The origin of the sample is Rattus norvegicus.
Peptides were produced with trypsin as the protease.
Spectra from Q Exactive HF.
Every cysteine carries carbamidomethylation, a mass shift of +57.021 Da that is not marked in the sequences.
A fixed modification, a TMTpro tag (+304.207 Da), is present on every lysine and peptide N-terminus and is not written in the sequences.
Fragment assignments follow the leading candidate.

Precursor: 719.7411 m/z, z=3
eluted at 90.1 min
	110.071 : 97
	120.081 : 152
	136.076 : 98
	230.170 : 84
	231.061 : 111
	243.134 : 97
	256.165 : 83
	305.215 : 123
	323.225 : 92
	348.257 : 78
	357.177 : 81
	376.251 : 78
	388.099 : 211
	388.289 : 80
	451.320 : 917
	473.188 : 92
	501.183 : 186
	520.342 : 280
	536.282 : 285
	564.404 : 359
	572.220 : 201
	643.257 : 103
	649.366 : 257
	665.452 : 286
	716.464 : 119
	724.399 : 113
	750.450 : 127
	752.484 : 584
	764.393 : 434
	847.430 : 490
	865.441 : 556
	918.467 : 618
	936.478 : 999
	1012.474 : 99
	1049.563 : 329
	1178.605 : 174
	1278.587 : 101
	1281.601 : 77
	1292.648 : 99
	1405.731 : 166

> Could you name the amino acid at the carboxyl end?
The residue is lysine (K).

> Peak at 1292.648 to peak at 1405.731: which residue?
Observed difference: 113.083. Matching residue: leucine or isoleucine (L/I). Residue mass: 113.084.

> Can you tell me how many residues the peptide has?
14 residues long.

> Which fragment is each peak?
451.320	y1 +K
564.404	y2 +L
665.452	y3 +T
752.484	y4 +S
376.251	b1 +A
536.282	b2 +C
649.366	b3 +I
764.393	b4 +D
865.441	b5 +T
936.478	b6 +A
1049.563	b7 +L
1178.605	b8 +E
1292.648	b9 +N
1405.731	b10 +L
847.430	b5-H2O
918.467	b6-H2O
348.257	a1
243.134	int. LE
357.177	int. LEN
305.215	whole tag

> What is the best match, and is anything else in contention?
* ACIDTALENLSTLK - 0.99